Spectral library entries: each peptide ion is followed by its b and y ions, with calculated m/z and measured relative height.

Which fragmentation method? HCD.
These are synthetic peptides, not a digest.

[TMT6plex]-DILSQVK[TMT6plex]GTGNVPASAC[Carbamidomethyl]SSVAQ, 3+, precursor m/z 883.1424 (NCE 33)
147.076	14	y1
218.114	18	y2
345.197	6	b1
458.281	4	b2
571.365	5	b3
621.895	14	b7++
650.405	3	b8++
658.397	2	b4
700.929	7	b9++
729.440	5	b10++
786.456	74	b5
835.996	100	b12++
884.522	3	b13++
885.524	4	b6
920.041	17	b14++
963.557	13	b15++
977.436	4	y10
999.075	11	b16++
1079.091	4	b17++
1122.607	4	b18++
1152.115	3	y21++
1166.123	4	b19++
1670.984	2	b12

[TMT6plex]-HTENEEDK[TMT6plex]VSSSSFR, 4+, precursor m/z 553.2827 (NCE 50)
175.119	39	y1
184.118	45	b1++
234.642	16	b2++
299.163	7	b3++
322.187	7	y2
356.185	8	b4++
367.229	100	b1
409.219	7	y3
420.706	2	b5++
468.277	22	b2
496.251	11	y4
563.825	6	y8++
583.283	13	y5
597.319	14	b3
621.338	3	y9++
670.315	25	y6
685.859	2	y10++
711.362	9	b4
769.384	6	y7
840.405	2	b5

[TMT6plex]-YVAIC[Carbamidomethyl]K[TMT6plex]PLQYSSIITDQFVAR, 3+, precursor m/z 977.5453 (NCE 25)
393.234	29	b1
492.293	29	y4
597.359	57	b6++
620.352	86	y5
702.428	29	b8++
766.457	43	b9++
836.426	29	y7
847.989	43	b10++
891.505	14	b11++
935.021	14	b12++
949.510	29	y8
991.563	29	b13++
1048.105	43	b14++
1128.106	14	y17++
1156.142	100	b16++
1220.172	29	b17++
1236.658	14	y11
1269.701	14	y20++
1399.722	14	y12

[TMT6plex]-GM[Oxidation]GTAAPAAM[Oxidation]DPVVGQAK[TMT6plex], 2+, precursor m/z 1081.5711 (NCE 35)
287.192	5	b1
376.276	23	y1
434.227	3	b2
447.313	18	y2
491.249	2	b3
575.371	8	y3
592.296	6	b4
632.393	46	y4
663.333	16	b5
714.890	2	y12++
731.461	22	y5
734.370	29	b6
830.530	2	y6
902.460	4	b8
927.582	100	y7
973.497	5	b9
1042.609	13	y8
1120.533	1	b10
1189.645	2	y9
1235.560	5	b11
1260.682	2	y10
1428.772	9	y12
1499.809	2	y13
1570.846	2	y14

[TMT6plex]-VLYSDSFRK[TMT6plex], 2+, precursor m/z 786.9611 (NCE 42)
329.239	100	b1
376.276	61	y1
383.742	13	y4++
442.323	46	b2
484.772	1	y6++
532.377	4	y2
599.327	2	b8++
605.386	17	b3
679.445	4	y3
692.418	7	b4
766.477	53	y4
807.445	26	b5
881.504	3	y5
894.477	7	b6
968.536	7	y6
1041.545	4	b7
1131.600	11	y7
1197.646	3	b8
1244.684	16	y8

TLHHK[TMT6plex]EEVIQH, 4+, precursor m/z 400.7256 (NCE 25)
156.077	54	y1
199.113	2	y3++
215.139	7	b2
245.132	4	b4++
248.648	2	y4++
282.843	3	b5+++
284.135	8	y2
325.857	7	b6+++
352.198	4	b3
368.871	15	b7+++
397.219	19	y3
401.894	6	b8+++
416.901	17	y8+++
423.761	6	b5++
462.588	100	y9+++
488.282	8	b6++
489.257	3	b4
496.288	9	y4
500.282	27	y10+++
552.804	34	b7++
556.319	12	y7++
602.338	22	b8++
624.849	19	y8++
658.880	7	b9++
754.373	2	y6

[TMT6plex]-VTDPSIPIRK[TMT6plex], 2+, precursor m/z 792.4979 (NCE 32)
329.239	15	b1
376.276	8	y1
430.286	5	b2
520.345	100	y7++
545.313	81	b3
604.864	2	b9++
729.398	2	b5
742.514	7	y4
842.482	4	b6
855.598	1	y5
1039.682	70	y7
1154.709	2	y8
1208.720	2	b9
1255.757	9	y9

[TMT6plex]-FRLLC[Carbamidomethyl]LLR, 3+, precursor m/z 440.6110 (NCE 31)
175.119	81	y1
267.173	35	b2++
281.163	10	y4++
288.203	17	y2
323.716	4	b3++
337.705	3	y5++
377.239	9	b1
380.258	9	b4++
401.287	34	y3
460.273	63	b5++
472.297	5	y7++
516.815	75	b6++
561.318	100	y4
573.357	59	b7++
674.402	33	y5
787.486	22	y6
919.539	4	b5
1032.623	9	b6

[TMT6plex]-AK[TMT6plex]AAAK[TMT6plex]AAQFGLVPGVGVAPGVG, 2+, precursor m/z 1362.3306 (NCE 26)
329.182	7	y4
400.219	7	y5
556.309	1	y7
658.465	1	b2
800.539	1	b4
809.452	87	y10
871.577	1	b5
908.574	11	b12++
958.108	70	b13++
1035.146	5	b15++
1078.625	2	y13
1084.680	33	b16++
1113.191	5	b17++
1162.725	39	b18++
1198.243	100	b19++
1228.834	2	b6
1275.280	4	b21++
1299.872	1	b7
1324.815	22	b22++
1370.909	1	b8
1498.967	1	b9
1646.036	3	b10
1816.141	4	b12
1915.210	24	b13

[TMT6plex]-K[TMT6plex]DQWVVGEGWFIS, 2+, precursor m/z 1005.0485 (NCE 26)
219.134	1	y2
366.202	2	y3
552.282	1	y4
587.428	3	b1
607.869	16	b6++
636.379	3	b7++
700.901	26	b8++
702.455	11	b2
729.411	26	b9++
795.367	6	y7
822.451	69	b10++
830.514	3	b3
894.436	6	y8
895.985	100	b11++
952.527	91	b12++
1016.593	4	b4
1115.661	9	b5
1214.730	12	b6
1271.751	2	b7
1307.642	1	y11
1400.794	3	b8
1457.815	1	b9

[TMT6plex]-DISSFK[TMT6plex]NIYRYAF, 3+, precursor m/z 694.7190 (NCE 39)
166.086	27	y1
237.123	10	y2
345.197	88	b1
458.281	22	b2
545.313	18	b3
556.288	16	y4
568.839	53	b6++
625.861	100	b7++
632.345	30	b4
652.372	8	y8++
682.403	43	b8++
719.351	14	y5
725.906	5	y9++
763.935	23	b9++
769.422	7	y10++
779.414	9	b5
812.938	14	y11++
832.435	8	y6
869.480	30	y12++
946.478	17	y7

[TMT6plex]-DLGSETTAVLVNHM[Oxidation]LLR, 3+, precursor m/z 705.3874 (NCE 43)
175.119	42	y1
288.203	12	y2
343.194	7	y5++
345.197	44	b1
400.216	4	y6++
401.287	21	y3
515.303	66	b3
548.323	9	y4
602.335	90	b4
685.381	9	y5
731.377	100	b5
799.424	11	y6
800.430	5	y14++
832.425	36	b6
898.493	9	y7
933.473	33	b7
1004.510	36	b8
1011.577	5	y8
1103.578	14	b9
1110.645	2	y9
1216.662	3	b10

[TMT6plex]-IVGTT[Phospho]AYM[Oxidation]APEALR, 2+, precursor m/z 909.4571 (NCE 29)
175.119	23	y1
288.203	6	y2
343.254	100	b1
359.240	20	y3
442.323	56	b2
499.344	20	b3
585.336	26	y5
600.392	17	b4
656.373	21	y6
803.408	13	y7
852.443	11	b6
966.471	15	y8
1015.506	11	b7
1037.508	49	y9
1162.542	6	b8
1233.579	6	b9
1376.592	5	y12
1475.660	12	y13